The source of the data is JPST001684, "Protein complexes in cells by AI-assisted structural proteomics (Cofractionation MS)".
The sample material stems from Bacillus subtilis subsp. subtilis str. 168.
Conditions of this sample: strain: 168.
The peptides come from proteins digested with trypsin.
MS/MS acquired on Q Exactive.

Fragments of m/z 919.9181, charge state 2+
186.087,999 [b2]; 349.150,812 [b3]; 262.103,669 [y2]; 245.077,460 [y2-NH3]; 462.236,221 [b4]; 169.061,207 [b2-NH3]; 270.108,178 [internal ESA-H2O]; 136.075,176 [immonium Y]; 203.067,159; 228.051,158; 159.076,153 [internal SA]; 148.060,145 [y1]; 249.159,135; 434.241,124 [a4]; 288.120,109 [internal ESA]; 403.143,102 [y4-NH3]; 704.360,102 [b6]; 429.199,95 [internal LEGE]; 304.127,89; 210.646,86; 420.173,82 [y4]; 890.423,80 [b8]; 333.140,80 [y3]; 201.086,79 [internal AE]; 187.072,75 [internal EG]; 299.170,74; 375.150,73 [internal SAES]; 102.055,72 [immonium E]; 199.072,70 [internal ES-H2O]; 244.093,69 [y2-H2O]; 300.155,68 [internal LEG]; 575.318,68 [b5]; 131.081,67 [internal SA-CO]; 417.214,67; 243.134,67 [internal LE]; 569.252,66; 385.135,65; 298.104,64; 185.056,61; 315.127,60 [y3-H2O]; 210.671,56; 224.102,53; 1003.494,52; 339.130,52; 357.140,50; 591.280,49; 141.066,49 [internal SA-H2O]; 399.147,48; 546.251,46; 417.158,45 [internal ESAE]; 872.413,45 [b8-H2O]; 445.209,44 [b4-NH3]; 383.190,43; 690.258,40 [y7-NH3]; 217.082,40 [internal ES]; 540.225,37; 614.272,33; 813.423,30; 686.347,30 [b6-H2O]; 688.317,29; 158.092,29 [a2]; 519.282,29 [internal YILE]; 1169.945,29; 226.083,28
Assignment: GQYILEGEIESAESANE 99%
PTMs: none | Mass error: -0.1 ppm | Explained intensity: 78% | Bonds covered: 10 of 16 | Protein's organism: Bacillus subtilis | Measured neutral mass: 1837.822 Da